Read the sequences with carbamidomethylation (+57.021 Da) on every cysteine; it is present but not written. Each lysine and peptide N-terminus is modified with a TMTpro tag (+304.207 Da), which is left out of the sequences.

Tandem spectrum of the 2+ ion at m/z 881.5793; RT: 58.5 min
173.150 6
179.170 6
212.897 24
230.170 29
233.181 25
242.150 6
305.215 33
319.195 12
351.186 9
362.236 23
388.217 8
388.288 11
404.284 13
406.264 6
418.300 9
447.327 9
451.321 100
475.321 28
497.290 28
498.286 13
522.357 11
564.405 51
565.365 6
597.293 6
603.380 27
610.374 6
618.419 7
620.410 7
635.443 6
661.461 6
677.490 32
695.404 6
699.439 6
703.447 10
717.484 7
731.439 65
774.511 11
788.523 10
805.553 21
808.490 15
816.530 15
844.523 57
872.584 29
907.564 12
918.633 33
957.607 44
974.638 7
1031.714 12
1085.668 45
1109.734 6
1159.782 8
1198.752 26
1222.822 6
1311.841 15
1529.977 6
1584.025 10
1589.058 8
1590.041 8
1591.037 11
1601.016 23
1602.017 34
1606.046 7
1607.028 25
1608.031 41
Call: GLQQILQLLK, 99%
Mass error: +3.8 ppm
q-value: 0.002
From protein: Transportin-1 (TNPO1, Q92973)
Location: 19-28
Protein's organism: Homo sapiens
Precursor neutral mass: 1761.144 Da
Residues whose order the peaks leave open: none
Annotated peaks: [(451.321, "y1"), (731.439, "b4"), (844.523, "b5"), (564.405, "y2"), (1085.668, "b7"), (957.607, "b6"), (918.633, "y5"), (305.215, "intact tag"), (677.490, "y3"), (475.321, "b2"), (603.380, "b3"), (1198.752, "b8"), (362.236, "b1"), (805.553, "y4"), (816.530, "a5"), (1311.841, "b9"), (1031.714, "y6"), (788.523, "y4-NH3"), (703.447, "a4"), (447.327, "a2"), (1159.782, "y7"), (242.150, "internal LQ")]

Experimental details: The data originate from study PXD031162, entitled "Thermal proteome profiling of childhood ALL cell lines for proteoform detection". Organism(s): Homo sapiens. The digesting enzyme was trypsin. Run on Q Exactive HF, fragmented with HCD.